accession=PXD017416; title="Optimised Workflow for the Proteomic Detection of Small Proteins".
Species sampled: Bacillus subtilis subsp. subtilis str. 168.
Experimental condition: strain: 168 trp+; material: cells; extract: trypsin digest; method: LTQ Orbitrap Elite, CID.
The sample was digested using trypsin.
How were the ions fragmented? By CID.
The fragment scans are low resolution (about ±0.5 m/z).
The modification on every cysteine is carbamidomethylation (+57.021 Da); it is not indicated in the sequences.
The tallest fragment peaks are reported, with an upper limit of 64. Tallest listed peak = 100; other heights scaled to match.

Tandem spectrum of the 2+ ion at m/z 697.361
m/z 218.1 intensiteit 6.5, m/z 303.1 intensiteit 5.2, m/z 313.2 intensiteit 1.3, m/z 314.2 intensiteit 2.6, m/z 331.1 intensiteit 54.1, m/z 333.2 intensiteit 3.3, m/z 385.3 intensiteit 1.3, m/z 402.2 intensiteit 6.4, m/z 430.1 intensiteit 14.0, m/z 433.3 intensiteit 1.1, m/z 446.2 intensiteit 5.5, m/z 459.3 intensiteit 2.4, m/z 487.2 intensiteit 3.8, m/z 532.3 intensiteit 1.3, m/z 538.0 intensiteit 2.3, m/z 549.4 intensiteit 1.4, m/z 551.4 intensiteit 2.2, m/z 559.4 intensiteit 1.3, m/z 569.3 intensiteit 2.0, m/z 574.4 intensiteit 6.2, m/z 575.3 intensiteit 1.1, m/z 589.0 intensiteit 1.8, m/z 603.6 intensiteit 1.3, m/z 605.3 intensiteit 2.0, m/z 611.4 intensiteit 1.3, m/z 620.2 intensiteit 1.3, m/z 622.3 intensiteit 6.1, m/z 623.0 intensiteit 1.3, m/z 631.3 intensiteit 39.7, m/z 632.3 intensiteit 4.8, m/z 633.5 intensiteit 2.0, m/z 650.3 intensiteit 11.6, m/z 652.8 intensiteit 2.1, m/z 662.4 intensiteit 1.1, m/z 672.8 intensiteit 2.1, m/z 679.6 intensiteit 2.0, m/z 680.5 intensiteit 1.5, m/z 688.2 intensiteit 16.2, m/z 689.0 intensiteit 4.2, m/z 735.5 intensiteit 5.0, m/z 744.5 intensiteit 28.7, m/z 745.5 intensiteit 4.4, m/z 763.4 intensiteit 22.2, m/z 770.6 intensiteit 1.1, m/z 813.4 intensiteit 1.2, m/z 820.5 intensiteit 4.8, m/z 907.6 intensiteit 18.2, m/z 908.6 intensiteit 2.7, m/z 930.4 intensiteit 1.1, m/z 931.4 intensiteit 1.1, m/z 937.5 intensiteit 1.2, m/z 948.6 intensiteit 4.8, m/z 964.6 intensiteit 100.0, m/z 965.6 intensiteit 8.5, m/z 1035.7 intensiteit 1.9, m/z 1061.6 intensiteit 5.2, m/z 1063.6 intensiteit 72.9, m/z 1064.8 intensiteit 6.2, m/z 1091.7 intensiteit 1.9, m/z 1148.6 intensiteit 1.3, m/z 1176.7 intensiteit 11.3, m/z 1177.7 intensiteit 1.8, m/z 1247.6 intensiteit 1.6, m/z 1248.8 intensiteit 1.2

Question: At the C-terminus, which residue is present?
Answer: K, lysine.

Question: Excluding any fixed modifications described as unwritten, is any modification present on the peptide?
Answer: Negative.

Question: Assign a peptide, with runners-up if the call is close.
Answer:
- CGIVGYIGQLDAK | near certain

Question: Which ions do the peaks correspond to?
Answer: 333.2 = y3, 446.2 = y4, 574.4 = y5, 631.3 = y6, 744.5 = y7, 907.6 = y8, 964.6 = y9, 1063.6 = y10, 1176.7 = y11, 218.1 = b2, 331.1 = b3, 430.1 = b4, 487.2 = b5, 650.3 = b6, 763.4 = b7, 820.5 = b8, 948.6 = b9, 1061.6 = b10, 1247.6 = b12, 314.2 = b3-NH3, 303.1 = a3, 402.2 = a4, 459.3 = a5, 622.3 = a6, 735.5 = a7, 688.2 = prec-H2O++, 575.3 = y5 iso1, 908.6 = y8 iso1, 965.6 = y9 iso1, 1064.8 = y10 iso1, 1177.7 = y11 iso1, 1248.8 = b12 iso1

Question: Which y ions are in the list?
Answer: y3, y4, y5, y6, y7, y8, y9, y10 and y11.

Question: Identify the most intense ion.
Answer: The ion y9 accounts for m/z 964.6: the last 9 residues (GYIGQLDAK), charge 1+.